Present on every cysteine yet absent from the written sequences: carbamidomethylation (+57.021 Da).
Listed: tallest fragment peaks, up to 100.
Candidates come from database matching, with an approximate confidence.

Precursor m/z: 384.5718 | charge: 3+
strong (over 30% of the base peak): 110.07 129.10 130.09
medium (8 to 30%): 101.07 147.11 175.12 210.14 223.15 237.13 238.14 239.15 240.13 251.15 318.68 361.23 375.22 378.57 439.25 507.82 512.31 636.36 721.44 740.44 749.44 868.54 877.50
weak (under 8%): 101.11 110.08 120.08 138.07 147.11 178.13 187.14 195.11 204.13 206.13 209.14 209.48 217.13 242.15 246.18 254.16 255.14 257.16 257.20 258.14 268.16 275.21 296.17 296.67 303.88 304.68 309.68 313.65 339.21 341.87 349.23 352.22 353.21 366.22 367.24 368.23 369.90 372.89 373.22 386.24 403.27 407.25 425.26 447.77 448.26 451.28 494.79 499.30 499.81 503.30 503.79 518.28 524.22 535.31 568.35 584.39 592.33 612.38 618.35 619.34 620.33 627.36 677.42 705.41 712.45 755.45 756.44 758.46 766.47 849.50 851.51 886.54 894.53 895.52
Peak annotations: 101.07 -> immonium Q, 101.11 -> immonium K, 110.07 -> immonium H, 129.10 -> y1-H2O, 130.09 -> y1-NH3, 147.11 -> y1, 204.13 -> b3++, 223.15 -> a2, 242.15 -> internal IQ, 251.15 -> b2, 257.16 -> internal QK, 257.20 -> y2-H2O, 268.16 -> b4++, 275.21 -> y2, 309.68 -> b5-H2O++, 318.68 -> b5++, 366.22 -> b6-H2O++, 375.22 -> b6++, 378.57 -> precursor-H2O+++, 386.24 -> y3-NH3, 403.27 -> y3, 407.25 -> b3, 439.25 -> b7++, 451.28 -> y7++, 494.79 -> b8-NH3++, 499.30 -> internal LRQT, 503.30 -> b8++, 507.82 -> y8++, 518.28 -> b4-NH3, 535.31 -> b4, 618.35 -> b5-H2O, 636.36 -> b5, 721.44 -> a6, 749.44 -> b6, 849.50 -> a7, 877.50 -> b7
Putative IDs:
  HLRQTIQKK, high
Molecular formula: C50H90N18O13
Theoretical neutral mass: 1150.6935 Da
Precursor error: +0.1 ppm
Intensity explained: 62%
Backbone bonds with an ion: 8 of 8
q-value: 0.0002
From protein: Myosin-binding protein C, cardiac-type (MYBPC3, Q14896)
Residues: 978-986
Organism: Homo sapiens
Precursor neutral mass: 1150.694 Da

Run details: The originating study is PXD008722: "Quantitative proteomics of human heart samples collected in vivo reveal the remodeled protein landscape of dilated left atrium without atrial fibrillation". The material is from Homo sapiens. Sample conditions: material: right atrium biopsy; clinical group: mitral valve regurgitation; fraction: 11. Digestion enzyme: trypsin. Note that the data were acquired on Q Exactive with HCD fragmentation.